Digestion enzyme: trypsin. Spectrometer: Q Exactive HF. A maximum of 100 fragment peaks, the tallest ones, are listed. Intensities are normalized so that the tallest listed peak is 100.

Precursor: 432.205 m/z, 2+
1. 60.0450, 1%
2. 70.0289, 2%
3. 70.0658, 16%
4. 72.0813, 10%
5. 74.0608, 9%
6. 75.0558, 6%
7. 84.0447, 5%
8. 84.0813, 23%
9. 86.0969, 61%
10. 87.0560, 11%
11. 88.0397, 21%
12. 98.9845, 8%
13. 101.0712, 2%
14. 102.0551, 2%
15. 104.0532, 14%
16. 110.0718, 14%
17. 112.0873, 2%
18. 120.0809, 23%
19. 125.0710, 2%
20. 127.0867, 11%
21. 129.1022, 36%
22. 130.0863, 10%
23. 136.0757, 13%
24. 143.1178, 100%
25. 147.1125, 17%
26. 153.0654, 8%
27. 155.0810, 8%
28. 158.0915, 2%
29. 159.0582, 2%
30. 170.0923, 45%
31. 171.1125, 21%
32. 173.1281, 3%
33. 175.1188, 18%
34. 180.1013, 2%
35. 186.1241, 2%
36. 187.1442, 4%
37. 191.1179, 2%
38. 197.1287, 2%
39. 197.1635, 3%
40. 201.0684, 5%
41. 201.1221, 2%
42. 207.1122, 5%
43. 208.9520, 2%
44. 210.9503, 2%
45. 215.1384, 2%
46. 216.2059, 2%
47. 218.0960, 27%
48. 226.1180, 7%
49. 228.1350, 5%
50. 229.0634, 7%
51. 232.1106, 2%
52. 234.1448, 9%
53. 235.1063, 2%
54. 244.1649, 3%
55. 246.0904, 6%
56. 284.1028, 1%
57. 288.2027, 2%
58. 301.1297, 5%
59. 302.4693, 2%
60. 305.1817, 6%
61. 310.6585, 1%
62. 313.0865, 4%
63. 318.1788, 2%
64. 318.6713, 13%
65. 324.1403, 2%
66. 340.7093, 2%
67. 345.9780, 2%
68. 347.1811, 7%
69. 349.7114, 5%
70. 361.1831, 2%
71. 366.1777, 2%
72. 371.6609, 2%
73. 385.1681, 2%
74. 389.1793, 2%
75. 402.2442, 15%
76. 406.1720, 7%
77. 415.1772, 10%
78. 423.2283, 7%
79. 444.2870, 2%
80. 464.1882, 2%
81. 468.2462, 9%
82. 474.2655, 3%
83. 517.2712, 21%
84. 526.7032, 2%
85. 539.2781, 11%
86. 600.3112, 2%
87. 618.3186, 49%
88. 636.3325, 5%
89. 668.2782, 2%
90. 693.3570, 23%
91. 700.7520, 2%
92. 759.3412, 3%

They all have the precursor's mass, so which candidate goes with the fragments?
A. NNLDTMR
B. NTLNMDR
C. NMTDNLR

The peptide is NMTDNLR (C).

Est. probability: 99%
Peak labels:
mz,ion
175.12,y1
288.20,y2
402.24,y3
517.27,y4
618.32,y5
246.09,b2
158.09,y1-NH3
600.31,y5-H2O
366.18,y6-H2O++
229.06,b2-NH3
87.06,a1
218.10,a2
74.06,T immonium
86.10,L/I immonium
88.04,D immonium
104.05,M immonium
112.09,R-NH3 immonium
Further peaks fit a co-eluting peptide: GIGPAYASK, charge 2, m/z 432.23; its peaks: y1 147.11, b2 171.11, b3 228.14, y2 234.14, y3 305.18, y4 468.25, y5 539.28, y6 636.33, y7 693.36